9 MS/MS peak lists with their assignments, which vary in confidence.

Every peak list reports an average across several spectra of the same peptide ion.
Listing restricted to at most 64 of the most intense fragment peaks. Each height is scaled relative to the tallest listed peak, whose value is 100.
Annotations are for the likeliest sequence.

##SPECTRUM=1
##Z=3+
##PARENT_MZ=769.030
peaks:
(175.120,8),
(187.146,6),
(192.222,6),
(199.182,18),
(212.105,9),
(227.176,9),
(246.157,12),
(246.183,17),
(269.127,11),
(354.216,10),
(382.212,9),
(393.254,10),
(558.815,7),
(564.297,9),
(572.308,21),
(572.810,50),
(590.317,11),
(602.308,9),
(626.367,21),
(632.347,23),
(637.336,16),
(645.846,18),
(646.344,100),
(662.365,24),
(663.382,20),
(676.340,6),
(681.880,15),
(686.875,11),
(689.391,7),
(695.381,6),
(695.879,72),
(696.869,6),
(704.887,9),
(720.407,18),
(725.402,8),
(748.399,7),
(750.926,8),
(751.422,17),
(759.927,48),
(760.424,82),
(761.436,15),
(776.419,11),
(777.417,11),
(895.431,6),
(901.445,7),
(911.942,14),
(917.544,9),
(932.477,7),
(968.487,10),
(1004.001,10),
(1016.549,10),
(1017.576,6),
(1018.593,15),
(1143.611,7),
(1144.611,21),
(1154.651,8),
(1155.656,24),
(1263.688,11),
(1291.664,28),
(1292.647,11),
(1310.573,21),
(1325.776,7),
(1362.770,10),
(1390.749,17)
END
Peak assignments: 246.183 [y2 +VK] | 590.317 [y5 +QES] | 689.391 [y6 +V] | 932.477 [y8 +DQ] | 602.308 [b5] | 572.308 [y5-H2O]
Proposed sequence: MKNIDWLDGEGNDQVQESVK, probability 90%
Calculated monoisotopic mass: 2304.0692 Da
Cleavages seen: 5 of 19
Protein: Respiratory nitrate reductase 1 alpha chain (narG, P09152)

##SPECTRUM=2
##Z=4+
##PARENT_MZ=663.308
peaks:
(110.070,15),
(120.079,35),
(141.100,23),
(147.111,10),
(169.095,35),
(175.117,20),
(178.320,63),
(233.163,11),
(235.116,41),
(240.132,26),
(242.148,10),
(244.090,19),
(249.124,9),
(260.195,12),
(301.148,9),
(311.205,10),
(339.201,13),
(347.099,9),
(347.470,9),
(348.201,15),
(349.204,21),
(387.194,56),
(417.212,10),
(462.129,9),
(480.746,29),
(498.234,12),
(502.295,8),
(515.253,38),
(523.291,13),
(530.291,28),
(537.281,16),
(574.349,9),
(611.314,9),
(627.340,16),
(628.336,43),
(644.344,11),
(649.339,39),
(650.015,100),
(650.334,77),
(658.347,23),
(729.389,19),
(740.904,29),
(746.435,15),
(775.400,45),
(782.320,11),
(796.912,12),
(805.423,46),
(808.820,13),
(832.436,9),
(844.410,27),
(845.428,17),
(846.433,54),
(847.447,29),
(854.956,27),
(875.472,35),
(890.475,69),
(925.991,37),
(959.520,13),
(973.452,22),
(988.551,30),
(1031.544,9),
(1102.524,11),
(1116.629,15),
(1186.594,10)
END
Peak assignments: 175.117 [y1 +R] | 387.194 [y3 +PD] | 515.253 [y4 +Q] | 628.336 [y5 +I] | 775.400 [y6 +F] | 846.433 [y7 +A] | 959.520 [y8 +I] | 530.291 [b5] | 658.347 [b6 +Q] | 729.389 [b7 +A] | 844.410 [b8 +D] | 973.452 [b9 +E] | 249.124 [y4-H2O++] | 611.314 [y5-NH3] | 502.295 [a5] | 339.201 [internal IQP] | 417.212 [internal PYGV] | 120.079 [imm F] | 847.447 [y7 isotope]
Proposed sequence: LPYGVQADEQDC[+57.0215]Q[+0.9840]DAIAFIQPDR, probability 60% / LPYGVQADEQ[+0.9840]DC[+57.0215]QDAIAFIQPDR, probability 40%
Same sequence; the site is what is uncertain.
Protein: NH(3)-dependent NAD(+) synthetase (nadE, P18843)

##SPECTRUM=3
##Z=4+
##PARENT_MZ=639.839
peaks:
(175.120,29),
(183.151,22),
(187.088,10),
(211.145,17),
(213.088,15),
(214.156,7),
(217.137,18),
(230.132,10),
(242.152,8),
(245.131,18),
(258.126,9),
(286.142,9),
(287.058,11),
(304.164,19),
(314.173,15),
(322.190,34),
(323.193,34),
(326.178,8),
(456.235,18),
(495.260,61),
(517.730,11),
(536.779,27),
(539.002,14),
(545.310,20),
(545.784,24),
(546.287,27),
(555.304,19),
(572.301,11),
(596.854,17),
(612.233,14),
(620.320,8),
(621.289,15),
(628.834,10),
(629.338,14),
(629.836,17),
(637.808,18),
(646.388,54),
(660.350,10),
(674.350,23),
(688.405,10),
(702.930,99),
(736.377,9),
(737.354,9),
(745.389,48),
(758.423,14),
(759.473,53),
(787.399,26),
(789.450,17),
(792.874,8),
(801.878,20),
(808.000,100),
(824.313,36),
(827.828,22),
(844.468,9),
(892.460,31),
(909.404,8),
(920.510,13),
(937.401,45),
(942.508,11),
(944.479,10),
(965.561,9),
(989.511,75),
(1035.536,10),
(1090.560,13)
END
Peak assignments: 175.120 [y1 +R] | 545.310 [y5] | 674.350 [y6 +E] | 745.389 [y7 +A] | 892.460 [y8 +F] | 989.511 [y9 +P] | 495.260 [y9++] | 1090.560 [y10 +T] | 545.784 [y10++] | 536.779 [y10-H2O++] | 572.301 [y11-H2O++] | 628.834 [y12-H2O++] | 629.338 [y12-NH3++] | 314.173 [internal EAL] | 546.287 [y10++ isotope] | 629.836 [y12-NH3++ isotope]
Proposed sequence: M[+15.9949]GVRNSAHTLAKLATPFAEGEALR, probability 90%
Calculated monoisotopic mass: 2555.3278 Da
Cleavages seen: 7 of 23
Protein: Uncharacterized protein YbiB (ybiB, P30177)

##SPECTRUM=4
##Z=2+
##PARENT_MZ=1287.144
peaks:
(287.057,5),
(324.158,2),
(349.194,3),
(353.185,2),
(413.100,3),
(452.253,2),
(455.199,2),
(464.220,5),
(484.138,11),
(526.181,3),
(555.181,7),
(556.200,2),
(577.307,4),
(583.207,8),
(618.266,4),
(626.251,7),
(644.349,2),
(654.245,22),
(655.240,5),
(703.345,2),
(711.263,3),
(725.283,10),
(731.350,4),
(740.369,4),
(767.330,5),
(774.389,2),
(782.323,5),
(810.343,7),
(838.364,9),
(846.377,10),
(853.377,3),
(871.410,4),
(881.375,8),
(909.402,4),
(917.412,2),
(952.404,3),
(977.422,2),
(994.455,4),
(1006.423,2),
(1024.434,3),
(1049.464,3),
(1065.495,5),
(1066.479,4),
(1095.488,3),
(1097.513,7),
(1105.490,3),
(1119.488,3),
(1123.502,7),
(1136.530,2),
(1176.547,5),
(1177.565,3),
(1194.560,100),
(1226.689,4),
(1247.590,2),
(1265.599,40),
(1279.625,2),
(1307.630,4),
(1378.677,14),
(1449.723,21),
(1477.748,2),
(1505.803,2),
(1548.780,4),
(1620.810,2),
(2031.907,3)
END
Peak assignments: 349.194 [y3 +MAK] | 464.220 [y4 +D] | 577.307 [y5 +I] | 740.369 [y6 +Y] | 871.410 [y7 +M] | 1097.513 [y9 +PE] | 1194.560 [y10 +P] | 1265.599 [y11 +A] | 1378.677 [y12 +I] | 1449.723 [y13 +A] | 1548.780 [y14 +V] | 1176.547 [y10-H2O] | 1247.590 [y11-H2O] | 324.158 [internal PPE] | 455.199 [internal PPEM] | 618.266 [internal PPEMY] | 731.350 [internal PPEMYI] | 1177.565 [y10-H2O isotope]
Proposed sequence: K[+68.0262]ELAGVAGC[+57.0215]AVAIAPPEMYIDMAK, probability 90%
Calculated monoisotopic mass: 2572.2739 Da
Cleavages seen: 11 of 23
Protein: Triosephosphate isomerase (tpiA, P0A858)

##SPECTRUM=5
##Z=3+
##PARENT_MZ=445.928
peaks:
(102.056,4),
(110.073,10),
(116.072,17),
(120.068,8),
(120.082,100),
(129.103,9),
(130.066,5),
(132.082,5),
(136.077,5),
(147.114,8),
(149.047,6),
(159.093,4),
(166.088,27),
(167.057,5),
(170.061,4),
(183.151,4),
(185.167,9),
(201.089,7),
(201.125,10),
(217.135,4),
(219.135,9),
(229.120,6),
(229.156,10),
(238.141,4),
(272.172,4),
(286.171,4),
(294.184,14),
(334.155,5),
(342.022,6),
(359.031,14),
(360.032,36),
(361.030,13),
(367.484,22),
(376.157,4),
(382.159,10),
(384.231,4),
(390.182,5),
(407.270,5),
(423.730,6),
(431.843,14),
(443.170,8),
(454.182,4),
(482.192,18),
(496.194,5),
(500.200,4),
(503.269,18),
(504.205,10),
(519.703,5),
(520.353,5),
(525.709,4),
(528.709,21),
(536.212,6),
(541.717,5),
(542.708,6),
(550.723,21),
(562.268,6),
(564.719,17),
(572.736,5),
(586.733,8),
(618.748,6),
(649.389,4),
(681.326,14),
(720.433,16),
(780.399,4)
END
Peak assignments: 147.114 [y1 +K] | 294.184 [y2 +F] | 407.270 [y3 +L] | 520.353 [y4 +L] | 720.433 [y6 +AE] | 390.182 [b3 +M[+15.9949]KN] | 503.269 [b4 +L] | 129.103 [y1-H2O] | 102.056 [imm E] | 120.082 [imm F]
Proposed sequence: M[+15.9949]KNLIAELLFK, probability 99%
Calculated monoisotopic mass: 1334.7632 Da
Cleavages seen: 7 of 10
Protein: Anti-adapter protein IraP (iraP, P0AAN9)

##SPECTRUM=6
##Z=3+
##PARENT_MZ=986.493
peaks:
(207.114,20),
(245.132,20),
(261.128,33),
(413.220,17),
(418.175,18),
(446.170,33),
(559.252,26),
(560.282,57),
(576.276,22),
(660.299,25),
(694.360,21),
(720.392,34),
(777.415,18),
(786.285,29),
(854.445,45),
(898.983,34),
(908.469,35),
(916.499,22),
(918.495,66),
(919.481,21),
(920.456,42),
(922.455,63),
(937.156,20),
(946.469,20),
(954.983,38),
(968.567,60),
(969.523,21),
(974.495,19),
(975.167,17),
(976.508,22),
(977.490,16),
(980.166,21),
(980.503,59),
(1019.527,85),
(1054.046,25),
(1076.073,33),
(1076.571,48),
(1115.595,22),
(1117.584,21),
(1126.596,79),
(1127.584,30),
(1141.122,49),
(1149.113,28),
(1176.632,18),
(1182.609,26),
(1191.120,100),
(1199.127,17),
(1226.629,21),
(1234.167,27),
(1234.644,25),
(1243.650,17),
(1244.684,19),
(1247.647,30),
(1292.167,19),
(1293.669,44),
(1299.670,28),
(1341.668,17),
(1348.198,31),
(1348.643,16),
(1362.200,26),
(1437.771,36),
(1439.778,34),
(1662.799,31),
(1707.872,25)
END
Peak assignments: 413.220 [y3 +HEK] | 207.114 [y3++] | 560.282 [y4 +F] | 916.499 [y7 +LKD] | 1115.595 [y9 +QA] | 1243.650 [y10 +Q] | 1439.778 [y12 +PV] | 720.392 [y12++] | 777.415 [y13++ +N] | 1707.872 [y15 +PG] | 854.445 [y15++] | 918.495 [y16++ +K] | 1019.527 [y18++ +SD] | 1076.073 [y19++ +L] | 1126.596 [y20++ +T] | 1191.120 [y21++ +E] | 1247.647 [y22++ +L] | 1362.200 [y25++ +GGN[+0.9840]] | 908.469 [y25+++] | 920.456 [b9] | 1341.668 [b25++] | 969.523 [y8-H2O] | 1226.629 [y10-NH3] | 1117.584 [y20-H2O++] | 1182.609 [y21-NH3++] | 446.170 [b5-H2O] | 559.252 [b6-H2O] | 977.490 [b19-NH3++] | 980.503 [p-H2O+++] | 1076.571 [y19++ isotope]
Proposed sequence: FSGGN[+0.9840]LETLSDKPGNPVQQALKDFHEK, probability 99%
Calculated monoisotopic mass: 2956.4567 Da
Cleavages seen: 16 of 26
Protein: Protease 3 (ptrA, P05458)

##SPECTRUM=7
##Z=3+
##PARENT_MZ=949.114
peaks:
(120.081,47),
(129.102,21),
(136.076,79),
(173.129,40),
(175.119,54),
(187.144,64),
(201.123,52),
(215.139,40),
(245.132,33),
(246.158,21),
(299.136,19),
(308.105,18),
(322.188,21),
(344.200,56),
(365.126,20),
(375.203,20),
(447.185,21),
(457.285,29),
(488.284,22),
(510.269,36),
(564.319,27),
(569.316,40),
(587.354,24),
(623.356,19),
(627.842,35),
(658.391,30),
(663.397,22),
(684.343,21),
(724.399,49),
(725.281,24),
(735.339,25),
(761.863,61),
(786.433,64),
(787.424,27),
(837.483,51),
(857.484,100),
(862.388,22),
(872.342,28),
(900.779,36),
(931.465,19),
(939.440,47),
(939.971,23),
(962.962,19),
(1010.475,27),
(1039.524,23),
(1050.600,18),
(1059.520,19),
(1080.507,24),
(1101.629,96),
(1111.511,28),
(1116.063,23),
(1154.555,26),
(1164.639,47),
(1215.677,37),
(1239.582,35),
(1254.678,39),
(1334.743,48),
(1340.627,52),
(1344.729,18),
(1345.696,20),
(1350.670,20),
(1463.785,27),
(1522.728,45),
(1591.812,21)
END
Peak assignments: 175.119 [y1 +R] | 569.316 [y5] | 684.343 [y6 +D] | 1039.524 [y10] | 1154.555 [y11 +D] | 1522.728 [y15] | 761.863 [y15++] | 962.962 [y18++ +ALW[+31.9898]] | 215.139 [b2 +TL] | 862.388 [y16-NH3++] | 187.144 [a2] | 136.076 [imm Y]
Proposed sequence: TLDDELAYALW[+31.9898]PGDVDAGNIDGSIHR, probability 90%
Calculated monoisotopic mass: 2844.3202 Da
Cleavages seen: 8 of 25

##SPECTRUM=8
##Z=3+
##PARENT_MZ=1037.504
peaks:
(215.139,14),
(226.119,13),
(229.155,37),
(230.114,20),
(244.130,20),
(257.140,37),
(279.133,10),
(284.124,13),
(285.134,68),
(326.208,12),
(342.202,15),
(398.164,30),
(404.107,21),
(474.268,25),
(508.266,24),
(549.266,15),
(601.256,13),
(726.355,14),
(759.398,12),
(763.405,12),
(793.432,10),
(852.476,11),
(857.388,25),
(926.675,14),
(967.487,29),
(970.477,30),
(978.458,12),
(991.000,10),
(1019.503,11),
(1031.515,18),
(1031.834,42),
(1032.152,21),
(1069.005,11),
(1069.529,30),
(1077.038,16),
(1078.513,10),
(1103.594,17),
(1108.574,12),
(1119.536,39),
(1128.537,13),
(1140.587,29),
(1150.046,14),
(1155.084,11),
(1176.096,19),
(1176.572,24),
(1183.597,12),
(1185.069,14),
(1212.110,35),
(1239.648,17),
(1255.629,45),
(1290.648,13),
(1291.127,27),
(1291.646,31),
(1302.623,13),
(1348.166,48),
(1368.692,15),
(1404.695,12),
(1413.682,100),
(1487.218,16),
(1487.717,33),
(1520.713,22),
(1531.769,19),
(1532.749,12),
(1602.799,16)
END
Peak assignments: 474.268 [y4] | 726.355 [y6 +HD] | 857.388 [y7 +M] | 970.477 [y8 +I] | 1069.529 [y9 +V] | 1140.587 [y10 +A] | 1239.648 [y11 +V] | 1368.692 [y12 +E] | 1531.769 [y13 +Y] | 1602.799 [y14 +A] | 967.487 [y17++ +PAY] | 1150.046 [y20++ +SYD] | 215.139 [b2 +LT] | 1031.515 [p-H2O+++] | 1031.834 [p-NH3+++] | 284.124 [internal DPA] | 1032.152 [p-NH3+++ isotope] | 1532.749 [y13 isotope]
Proposed sequence: LTIPNC[+57.0215]ISYDPAYAYEVAVIMHDGLER, probability 99%
Calculated monoisotopic mass: 3109.4889 Da
Cleavages seen: 13 of 26
Protein: Pyruvate dehydrogenase E1 component (aceE, P0AFG8)

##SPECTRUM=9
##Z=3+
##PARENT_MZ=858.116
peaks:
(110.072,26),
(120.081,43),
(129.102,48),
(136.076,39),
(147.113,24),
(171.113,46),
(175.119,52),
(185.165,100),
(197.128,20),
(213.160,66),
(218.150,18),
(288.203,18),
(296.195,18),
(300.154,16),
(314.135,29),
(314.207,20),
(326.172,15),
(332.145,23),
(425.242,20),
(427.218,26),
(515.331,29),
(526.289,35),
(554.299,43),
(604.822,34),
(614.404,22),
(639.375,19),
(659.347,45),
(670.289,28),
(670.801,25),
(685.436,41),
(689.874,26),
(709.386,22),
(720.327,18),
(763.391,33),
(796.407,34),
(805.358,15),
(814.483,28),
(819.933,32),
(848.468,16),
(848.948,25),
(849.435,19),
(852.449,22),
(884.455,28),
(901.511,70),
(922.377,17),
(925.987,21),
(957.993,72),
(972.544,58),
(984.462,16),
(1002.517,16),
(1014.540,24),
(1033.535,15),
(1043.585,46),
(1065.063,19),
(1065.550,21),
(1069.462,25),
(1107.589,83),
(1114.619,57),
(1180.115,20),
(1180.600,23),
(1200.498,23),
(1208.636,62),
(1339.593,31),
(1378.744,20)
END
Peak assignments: 147.113 [y1 +K] | 218.150 [y2 +A] | 659.347 [y7] | 796.407 [y8 +H] | 1107.589 [y11 +PTL] | 554.299 [y11++] | 1208.636 [y12 +T] | 604.822 [y12++] | 1378.744 [y14 +GI] | 689.874 [y14++] | 763.391 [y15++ +M[+15.9949]] | 819.933 [y16++ +L] | 884.455 [y17++ +E] | 1065.550 [y20++ +TIF[+0.9840]] | 1180.600 [y22++ +TE] | 213.160 [b2 +VL] | 314.207 [b3 +T] | 129.102 [y1-H2O] | 852.449 [y17-CH4SO++] | 1033.535 [y20-CH4SO++] | 296.195 [b3-H2O] | 425.242 [b4-H2O] | 526.289 [b5-H2O] | 639.375 [b6-H2O] | 185.165 [a2] | 171.113 [internal GI] | 300.154 [internal TPT] | 314.135 [internal TET-H2O] | 332.145 [internal TET] | 110.072 [imm H] | 120.081 [imm F]
Proposed sequence: VLTETIF[+0.9840]ELM[+15.9949]GITPTLHGGQAQAK, probability 99%
Calculated monoisotopic mass: 2571.3254 Da
Cleavages seen: 13 of 23
Protein: Uncharacterized protein YbiB (ybiB, P30177)

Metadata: Sample origin: Escherichia coli. Fragmentation by HCD.